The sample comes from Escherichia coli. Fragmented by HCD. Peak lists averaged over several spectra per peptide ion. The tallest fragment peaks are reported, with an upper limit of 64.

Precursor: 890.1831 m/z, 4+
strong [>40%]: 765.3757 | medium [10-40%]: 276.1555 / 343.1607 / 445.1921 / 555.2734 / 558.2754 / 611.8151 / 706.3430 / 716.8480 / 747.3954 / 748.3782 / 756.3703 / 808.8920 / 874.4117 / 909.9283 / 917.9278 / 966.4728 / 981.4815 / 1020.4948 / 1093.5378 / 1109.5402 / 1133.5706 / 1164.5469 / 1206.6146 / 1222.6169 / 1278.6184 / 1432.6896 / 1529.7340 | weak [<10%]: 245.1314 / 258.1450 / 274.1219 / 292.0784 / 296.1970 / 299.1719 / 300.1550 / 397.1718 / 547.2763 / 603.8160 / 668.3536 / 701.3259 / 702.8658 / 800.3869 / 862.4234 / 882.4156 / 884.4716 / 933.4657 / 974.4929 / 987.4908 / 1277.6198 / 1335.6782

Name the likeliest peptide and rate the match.
1) DM[+15.9949]IQNHLLQILC[+57.0215]MIAMSPPSDLSADSIRDEK (near certain, 99%)

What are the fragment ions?
y2 276.1555
y4 547.2763
y6 747.3954
y7 862.4234
y8 933.4657
y9 1020.4948
y10 1133.5706
y13 1432.6896
y13(2+) 716.8480
y14 1529.7340
y14(2+) 765.3757
y15(2+) 808.8920
y16(2+) 874.4117
y17(2+) 909.9283
y18(2+) 966.4728
b8 981.4815
b9 1109.5402
b9(2+) 555.2734
b10 1222.6169
b10(2+) 611.8151
b11(2+) 668.3536
b12(2+) 748.3782
y2-H2O 258.1450
y14-H2O(2+) 756.3703
int(MI) 245.1314
int(LC[+57.0215]) 274.1219
int(C[+57.0215]M) 292.0784
int(PPSD) 397.1718

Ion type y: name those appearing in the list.
y2, y4, y6, y7, y8, y9, y10, y13, y14, y15, y16, y17 and y18.

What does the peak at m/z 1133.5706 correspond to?
The ion y10 gives the peak at m/z 1133.5706; it corresponds to the last 10 residues (LSADSIRDEK), charge 1+.

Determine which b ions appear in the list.
b8, b9, b10, b11 and b12.

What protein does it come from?
Glucose-6-phosphate 1-dehydrogenase (zwf, P0AC53), residues 234 to 264.